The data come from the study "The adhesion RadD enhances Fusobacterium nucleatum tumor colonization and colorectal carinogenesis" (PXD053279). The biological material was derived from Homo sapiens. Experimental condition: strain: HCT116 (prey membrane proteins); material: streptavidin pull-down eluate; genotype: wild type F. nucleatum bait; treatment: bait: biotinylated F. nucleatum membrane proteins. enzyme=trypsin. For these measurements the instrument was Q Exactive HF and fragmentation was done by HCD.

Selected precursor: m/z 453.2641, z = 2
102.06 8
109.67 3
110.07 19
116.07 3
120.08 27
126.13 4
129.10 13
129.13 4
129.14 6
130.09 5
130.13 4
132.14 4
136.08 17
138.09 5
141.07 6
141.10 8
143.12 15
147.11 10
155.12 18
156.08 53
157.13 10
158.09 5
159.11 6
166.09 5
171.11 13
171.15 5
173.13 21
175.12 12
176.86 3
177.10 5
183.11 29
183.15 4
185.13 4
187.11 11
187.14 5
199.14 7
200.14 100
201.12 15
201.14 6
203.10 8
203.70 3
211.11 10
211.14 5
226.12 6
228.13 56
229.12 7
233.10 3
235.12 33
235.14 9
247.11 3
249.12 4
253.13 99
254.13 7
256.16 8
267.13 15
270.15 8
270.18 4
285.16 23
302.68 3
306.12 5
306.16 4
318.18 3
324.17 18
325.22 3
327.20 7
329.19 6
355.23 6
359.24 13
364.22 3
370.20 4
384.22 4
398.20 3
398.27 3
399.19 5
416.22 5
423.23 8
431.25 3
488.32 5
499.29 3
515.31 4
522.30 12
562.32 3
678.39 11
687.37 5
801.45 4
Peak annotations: y1 at 156.08; y2 at 253.13; y3 at 324.17; y4 at 423.23; y5 at 522.30; y7 at 678.39; b2 at 228.13; b3 at 285.16; b4 at 384.22; y2-H2O at 235.12; y3-H2O at 306.16; b2-NH3 at 211.11; a2 at 200.14; internal LG-CO at 143.12; internal LG at 171.11; internal VV-CO at 171.15; internal VV at 199.14; internal GVV at 256.16; internal LGV at 270.18; internal GVVV at 355.23; H immonium at 110.07
Peptide candidates: {"NLGVVVAPH": "99%"}
Chemical formula: C41H68N12O11
Calculated monoisotopic mass: 904.5131 Da
Bond coverage: 7 of 8
Protein match: Large ribosomal subunit protein bL9m (MRPL9, Q9BYD2)
Peptide ends: one end was not made by the enzyme